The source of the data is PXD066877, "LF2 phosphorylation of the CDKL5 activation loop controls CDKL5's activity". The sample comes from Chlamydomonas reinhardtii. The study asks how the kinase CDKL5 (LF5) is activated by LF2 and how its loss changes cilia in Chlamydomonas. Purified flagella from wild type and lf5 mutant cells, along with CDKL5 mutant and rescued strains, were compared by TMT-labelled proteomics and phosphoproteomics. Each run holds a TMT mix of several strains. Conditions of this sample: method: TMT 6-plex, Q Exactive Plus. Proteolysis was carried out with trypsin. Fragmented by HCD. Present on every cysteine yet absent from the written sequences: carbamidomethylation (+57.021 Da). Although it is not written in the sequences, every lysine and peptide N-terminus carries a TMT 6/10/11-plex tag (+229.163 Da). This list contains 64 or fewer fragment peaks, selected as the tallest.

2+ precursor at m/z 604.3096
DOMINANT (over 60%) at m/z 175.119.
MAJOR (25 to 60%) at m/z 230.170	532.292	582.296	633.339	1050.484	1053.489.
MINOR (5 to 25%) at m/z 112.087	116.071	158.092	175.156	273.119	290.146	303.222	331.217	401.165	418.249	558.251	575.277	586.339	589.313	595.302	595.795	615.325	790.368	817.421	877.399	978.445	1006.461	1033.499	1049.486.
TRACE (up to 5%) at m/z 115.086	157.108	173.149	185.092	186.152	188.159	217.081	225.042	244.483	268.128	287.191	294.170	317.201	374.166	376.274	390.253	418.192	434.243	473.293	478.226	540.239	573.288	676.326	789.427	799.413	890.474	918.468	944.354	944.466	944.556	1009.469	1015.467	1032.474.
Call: TSNTPSTDR [0.99]
Matched intensity: 64%
Backbone bonds with an ion: 8 of 8
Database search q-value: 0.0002
Protein: Uncharacterized protein (CHLRE_09g400850v5, A0A2K3DCU6)
Species: Chlamydomonas reinhardtii
Precursor neutral mass: 1206.605 Da
Explained peaks:
112.087: immonium R-NH3
157.108: y1-H2O
158.092: y1-NH3
175.119: y1
185.092: int(PS)
217.081: int(TD)
230.170: tag ion
273.119: y2-NH3
290.146: y2
303.222: a1
331.217: b1
374.166: y3-NH3
390.253: a2
401.165: int(PSTD)
418.249: b2
478.226: y4
532.292: b3
558.251: y5-NH3
575.277: y5
595.302: parent-H2O^2
595.795: parent-NH3^2
615.325: b4-H2O
633.339: b4
676.326: y6
789.427: a6
790.368: y7
799.413: b6-H2O
817.421: b6
877.399: y8
890.474: a7
918.468: b7
1033.499: b8